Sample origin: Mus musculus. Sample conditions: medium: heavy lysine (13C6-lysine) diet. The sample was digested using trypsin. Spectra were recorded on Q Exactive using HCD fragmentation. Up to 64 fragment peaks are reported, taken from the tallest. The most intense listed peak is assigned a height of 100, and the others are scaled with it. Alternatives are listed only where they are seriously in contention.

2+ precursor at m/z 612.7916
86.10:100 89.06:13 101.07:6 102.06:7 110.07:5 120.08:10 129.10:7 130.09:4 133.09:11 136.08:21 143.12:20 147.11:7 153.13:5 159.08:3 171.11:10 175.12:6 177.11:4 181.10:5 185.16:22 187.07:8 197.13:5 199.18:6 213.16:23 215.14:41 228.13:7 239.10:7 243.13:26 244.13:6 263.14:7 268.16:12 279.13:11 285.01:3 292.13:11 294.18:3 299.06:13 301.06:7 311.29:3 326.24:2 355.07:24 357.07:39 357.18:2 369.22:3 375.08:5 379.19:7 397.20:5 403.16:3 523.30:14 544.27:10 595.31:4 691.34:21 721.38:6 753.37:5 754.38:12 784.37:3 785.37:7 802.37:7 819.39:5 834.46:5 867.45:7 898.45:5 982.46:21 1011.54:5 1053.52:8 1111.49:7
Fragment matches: 153.13 (y1 +K[+6.0201]); 268.16 (y2 +D); 397.20 (y3 +E); 544.27 (y4 +F); 691.34 (y5 +F); 819.39 (y6 +Q); 982.46 (y7 +Y); 1111.49 (y8 +E); 243.13 (b2 +IE); 379.19 (y3-H2O); 802.37 (y6-NH3); 215.14 (a2); 292.13 (int. YQ); 86.10 (immonium L/I); 101.07 (immonium Q); 102.06 (immonium E); 120.08 (immonium F); 136.08 (immonium Y)
Interpretation: IEYQFFEDK[+6.0201], probability 0.99
Molecular formula: C52[13C]6H79N11O18; Calculated monoisotopic mass: 1223.5806 Da; Precursor error: -9.7 ppm; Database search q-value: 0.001; Taxon: Mus musculus; Neutral mass: 1223.569 Da; Stretches of unproven order: none